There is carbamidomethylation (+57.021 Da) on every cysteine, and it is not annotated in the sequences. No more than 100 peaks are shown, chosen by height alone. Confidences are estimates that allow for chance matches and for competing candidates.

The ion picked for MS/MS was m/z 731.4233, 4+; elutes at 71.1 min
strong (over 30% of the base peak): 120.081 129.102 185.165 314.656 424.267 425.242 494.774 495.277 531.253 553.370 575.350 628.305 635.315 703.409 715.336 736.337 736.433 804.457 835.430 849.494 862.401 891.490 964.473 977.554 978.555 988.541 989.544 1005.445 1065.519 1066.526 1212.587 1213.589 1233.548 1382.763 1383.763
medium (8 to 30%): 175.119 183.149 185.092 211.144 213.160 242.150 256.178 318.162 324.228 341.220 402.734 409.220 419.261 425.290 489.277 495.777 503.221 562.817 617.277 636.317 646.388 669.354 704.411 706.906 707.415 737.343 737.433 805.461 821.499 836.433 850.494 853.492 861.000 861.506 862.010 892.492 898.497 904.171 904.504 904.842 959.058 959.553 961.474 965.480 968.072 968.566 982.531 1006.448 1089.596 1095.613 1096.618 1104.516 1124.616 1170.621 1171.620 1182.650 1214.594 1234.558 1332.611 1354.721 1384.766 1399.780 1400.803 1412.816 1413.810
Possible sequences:
1) VIQLNREELSSLKPILTPSTGAGVGSKK, 0.99
Modified residues: none
Chemical formula: C128H224N36O41
Calculated monoisotopic mass: 2921.6550 Da
Precursor error: +3.1 ppm
Protein match: Collagen alpha-3(VI) chain (Col6a3, E9PWQ3)
Residues: 1202-1229
Species: Mus musculus
Order taken from the database: V1-I2, L4-E7, S11-L12, P14-I15, G23-V24, G25-K28
Ion assignments: y11 988.541; y11 2+ 494.774; a2 185.165; y8 703.409; b12 1382.763; y11 M+1 989.544; y1-H2O 129.102; y9 804.457; y10 891.490; y6 575.350; y11 2+ M+1 495.277; b12 M+1 1383.763; y10 M+1 892.492; b17 2+ M+1 968.566; y26 3+ M+1 904.504; y9 M+1 805.461; b9 M+1 1096.618; b2 213.160; y4 419.261; int. PIL 324.228; y7 646.388; y26 3+ M+2 904.842; b9 1095.613; y8 M+1 704.411; y15 1412.816; b17-H2O 2+ M+1 959.553; b8 982.531; y15 M+1 1413.810; b17 2+ 968.072; y9 2+ 402.734; b17-H2O 2+ 959.058; y26 3+ 904.171; b12 M+2 1384.766; b10 1182.650; y15 2+ 706.906; b15 2+ 861.000; b7 853.492; y12 1089.596; b15 2+ M+2 862.010; b15 2+ M+1 861.506; y11 2+ M+2 495.777; b3 341.220
Another precursor seems to contribute: YGGLHFSDQVEVFSPPGSDR (3+), giving y1 175.119; y5 531.253; y6 628.305; y7 715.336; y8 862.401; y9 961.474; b9 1005.445; b10 1104.516; b11 1233.548

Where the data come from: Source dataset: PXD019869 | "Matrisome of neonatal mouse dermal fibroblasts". Taxonomy: Mus musculus. Sample details: material: extracellular matrix deposited by neonatal dermal fibroblasts; genotype: Spag17 heterozygous; extract: decellularized matrix, urea solubilized, deglycosylated, Lys-C/trypsin digest. The protease used was trypsin. Acquisition was done on LTQ Orbitrap Velos.